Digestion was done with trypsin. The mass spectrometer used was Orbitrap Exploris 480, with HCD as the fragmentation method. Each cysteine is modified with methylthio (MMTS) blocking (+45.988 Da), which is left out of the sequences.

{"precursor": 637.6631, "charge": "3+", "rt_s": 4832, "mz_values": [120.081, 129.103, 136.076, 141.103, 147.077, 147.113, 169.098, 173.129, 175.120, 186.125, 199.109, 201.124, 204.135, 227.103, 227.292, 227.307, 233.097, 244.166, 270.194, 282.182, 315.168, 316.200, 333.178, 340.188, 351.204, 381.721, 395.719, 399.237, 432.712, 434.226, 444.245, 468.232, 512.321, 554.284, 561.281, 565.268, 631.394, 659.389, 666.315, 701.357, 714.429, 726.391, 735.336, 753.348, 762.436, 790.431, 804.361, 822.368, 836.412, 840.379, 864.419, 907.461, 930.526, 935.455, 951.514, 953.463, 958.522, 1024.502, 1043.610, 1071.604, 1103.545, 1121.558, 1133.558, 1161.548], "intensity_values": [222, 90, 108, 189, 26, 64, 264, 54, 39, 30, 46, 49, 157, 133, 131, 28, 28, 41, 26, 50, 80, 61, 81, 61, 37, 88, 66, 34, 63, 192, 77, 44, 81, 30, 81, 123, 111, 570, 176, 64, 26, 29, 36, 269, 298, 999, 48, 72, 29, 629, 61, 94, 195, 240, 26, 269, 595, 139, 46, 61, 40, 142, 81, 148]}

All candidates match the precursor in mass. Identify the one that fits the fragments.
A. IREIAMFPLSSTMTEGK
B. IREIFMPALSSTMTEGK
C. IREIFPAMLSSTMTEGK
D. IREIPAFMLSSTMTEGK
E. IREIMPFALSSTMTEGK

Answer: B
Count of matched b and y ions: 14 for A, 21 for B, 15 for C, 14 for D and 16 for E.

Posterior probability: 0.99
Peak annotations: y1 (147.113), y2 (204.135), y3 (333.178), y4 (434.226), y5 (565.268), y6 (666.315), y7 (753.348), y8 (840.379), y9 (953.463), y10 (1024.502), y11 (1121.558), y11(2+) (561.281), b2 (270.194), b3 (399.237), b4 (512.321), b5 (659.389), b6 (790.431), b6(2+) (395.719), b7(2+) (444.245), b8 (958.522), b9 (1071.604), y1-H2O (129.103), y2-H2O (186.125), y3-H2O (315.168), y7-H2O (735.336), y8-H2O (822.368), y9-H2O (935.455), y9-H2O(2+) (468.232), y11-H2O (1103.545), a5 (631.394), a6 (762.436), a8 (930.526), a9 (1043.610), int PA-CO (141.103), int PA (169.098), int LS-CO (173.129), int LS (201.124), int TM (233.097), int PAL (282.182), immonium F (120.081)